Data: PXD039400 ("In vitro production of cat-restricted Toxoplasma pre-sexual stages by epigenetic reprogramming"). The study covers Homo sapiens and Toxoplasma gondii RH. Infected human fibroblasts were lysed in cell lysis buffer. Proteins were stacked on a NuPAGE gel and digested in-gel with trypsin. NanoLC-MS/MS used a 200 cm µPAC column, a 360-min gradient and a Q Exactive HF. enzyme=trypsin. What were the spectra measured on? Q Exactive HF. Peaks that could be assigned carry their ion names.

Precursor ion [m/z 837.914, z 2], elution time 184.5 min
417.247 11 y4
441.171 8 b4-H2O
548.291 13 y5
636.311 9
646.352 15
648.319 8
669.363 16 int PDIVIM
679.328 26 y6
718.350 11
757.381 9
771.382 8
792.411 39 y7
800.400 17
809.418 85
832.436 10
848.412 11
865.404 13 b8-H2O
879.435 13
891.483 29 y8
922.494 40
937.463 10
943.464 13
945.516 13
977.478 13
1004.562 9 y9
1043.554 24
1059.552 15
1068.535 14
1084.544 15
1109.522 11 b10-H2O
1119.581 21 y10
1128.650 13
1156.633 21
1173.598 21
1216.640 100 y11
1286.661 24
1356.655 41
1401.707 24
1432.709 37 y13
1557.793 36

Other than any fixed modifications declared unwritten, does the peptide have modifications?
None to report.

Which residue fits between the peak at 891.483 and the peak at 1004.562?
Peak-to-peak difference 113.079; matches leucine or isoleucine (L/I), residue mass 113.084.

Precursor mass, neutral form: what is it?
The m/z less the proton mass (1.00728), all multiplied by 2, is 1673.813 Da.

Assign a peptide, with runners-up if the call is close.
QNSEPDIVIMMVGNK
How sure: high, 99%
Could also be: none close

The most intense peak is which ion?
At m/z 1216.640 the ion is y11, which denotes the last 11 residues (PDIVIMMVGNK), charge 1+.

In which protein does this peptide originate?
Rab 11b, putative (BN1205_011530, A0A0F7UVJ8, Toxoplasma gondii), residues 112 to 126.

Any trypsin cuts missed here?
No.